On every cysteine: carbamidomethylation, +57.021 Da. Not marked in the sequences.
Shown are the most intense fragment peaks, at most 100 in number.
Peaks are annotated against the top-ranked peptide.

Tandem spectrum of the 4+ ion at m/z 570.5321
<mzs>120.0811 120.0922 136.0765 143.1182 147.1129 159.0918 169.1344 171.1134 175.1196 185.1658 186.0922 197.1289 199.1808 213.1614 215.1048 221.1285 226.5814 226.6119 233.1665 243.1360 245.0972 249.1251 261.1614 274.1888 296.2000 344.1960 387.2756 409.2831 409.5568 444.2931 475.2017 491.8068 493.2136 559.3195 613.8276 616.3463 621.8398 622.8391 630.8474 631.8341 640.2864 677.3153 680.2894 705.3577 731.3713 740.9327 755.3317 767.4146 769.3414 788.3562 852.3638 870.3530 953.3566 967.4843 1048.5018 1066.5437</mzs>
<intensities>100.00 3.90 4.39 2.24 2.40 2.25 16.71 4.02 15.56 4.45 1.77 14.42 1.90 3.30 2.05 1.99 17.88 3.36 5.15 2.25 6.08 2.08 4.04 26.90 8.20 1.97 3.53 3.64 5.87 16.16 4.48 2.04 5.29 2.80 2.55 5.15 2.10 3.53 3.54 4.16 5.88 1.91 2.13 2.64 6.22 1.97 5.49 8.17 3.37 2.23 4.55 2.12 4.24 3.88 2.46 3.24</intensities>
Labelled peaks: imm(F) = 120.0811 | internal GI-CO = 143.1182 | internal PV-CO = 169.1344 | internal GI = 171.1134 | y1 = 175.1196 | internal VL-CO = 185.1658 | internal PV = 197.1289 | internal VL = 213.1614 | internal TF-CO = 221.1285 | b2 = 245.0972 | internal TF = 249.1251 | y2 = 274.1888 | internal PVV = 296.2000 | internal FPV = 344.1960 | y3 = 387.2756 | internal PVVL = 409.2831 | y4 = 444.2931 | b4-H2O = 475.2017 | b4 = 493.2136 | y5 = 559.3195 | y6 = 616.3463 | y12-H2O^2 = 622.8391 | y12^2 = 631.8341 | b5 = 640.2864 | y7 = 755.3317 | b7-H2O = 852.3638 | b7 = 870.3530 | y9 = 967.4843 | y10 = 1066.5437
Possible sequences:
1. M[Oxidation]PTFFETFPVVLVDGDGIVR + an aluminium ion in place of three protons (+23.958 Da) (site open) (85%)
From protein: Photosystem II CP47 reaction center protein (psbB, P56777)
Neutral mass: 2278.099 Da

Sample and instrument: The sample was prepared from Arabidopsis thaliana. Conditions of this sample: strain: Col-0; genotype: wild type; treatment: 15N metabolic labelling. Digestion of the proteins employed trypsin. Which instrument and fragmentation? Orbitrap Exploris 240 and HCD.